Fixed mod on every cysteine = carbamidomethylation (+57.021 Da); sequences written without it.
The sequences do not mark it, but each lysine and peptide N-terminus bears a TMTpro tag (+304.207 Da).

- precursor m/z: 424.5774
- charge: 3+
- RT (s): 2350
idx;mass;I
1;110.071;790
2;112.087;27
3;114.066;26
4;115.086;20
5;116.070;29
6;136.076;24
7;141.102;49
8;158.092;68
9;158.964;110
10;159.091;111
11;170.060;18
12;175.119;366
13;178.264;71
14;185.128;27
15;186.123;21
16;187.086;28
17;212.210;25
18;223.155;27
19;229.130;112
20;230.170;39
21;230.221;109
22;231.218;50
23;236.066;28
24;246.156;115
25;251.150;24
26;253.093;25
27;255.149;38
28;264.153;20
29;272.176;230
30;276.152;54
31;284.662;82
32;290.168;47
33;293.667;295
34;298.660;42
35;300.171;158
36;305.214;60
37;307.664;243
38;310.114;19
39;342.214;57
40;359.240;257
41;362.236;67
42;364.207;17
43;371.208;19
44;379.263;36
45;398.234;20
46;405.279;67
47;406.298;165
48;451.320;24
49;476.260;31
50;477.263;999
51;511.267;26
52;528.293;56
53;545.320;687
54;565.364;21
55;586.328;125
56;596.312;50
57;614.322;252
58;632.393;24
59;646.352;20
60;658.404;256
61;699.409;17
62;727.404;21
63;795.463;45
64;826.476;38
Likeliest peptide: GDHLWIAR, 99%
Modified residues: only the fixed ones
Error: -0.3 ppm
Share of listed intensity explained: 76%
Backbone bonds with an ion: 7 of 7
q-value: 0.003
From protein: Glutamine synthetase (Glul, P15105)
Neutral mass: 1270.710 Da
Termini: one end was not made by the enzyme
Order not shown by the fragments: none
Marked peaks: 175.119 y1; 246.156 y2; 359.240 y3; 545.320 y4; 658.404 y5; 795.463 y6; 398.234 y6++; 362.236 b1; 477.263 b2; 614.322 b3; 307.664 b3++; 727.404 b4; 364.207 b4++; 158.092 y1-NH3; 229.130 y2-NH3; 342.214 y3-NH3; 528.293 y4-NH3; 596.312 b3-H2O; 298.660 b3-H2O++; 586.328 a3; 699.409 a4; 185.128 int. IA; 223.155 int. HL-CO; 251.150 int. HL; 253.093 int. DH; 272.176 int. LW-CO; 300.171 int. LW; 371.208 int. WIA; 110.071 Imm-H; 112.087 Imm-R-NH3; 159.091 Imm-W; 305.214 tag ion

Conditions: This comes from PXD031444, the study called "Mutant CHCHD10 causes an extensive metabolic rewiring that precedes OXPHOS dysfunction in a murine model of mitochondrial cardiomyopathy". Sampled organism(s): Mus musculus. Experimental condition: material: heart. Protein cleavage by trypsin. Instrument: Orbitrap Fusion Lumos (fragmentation by HCD).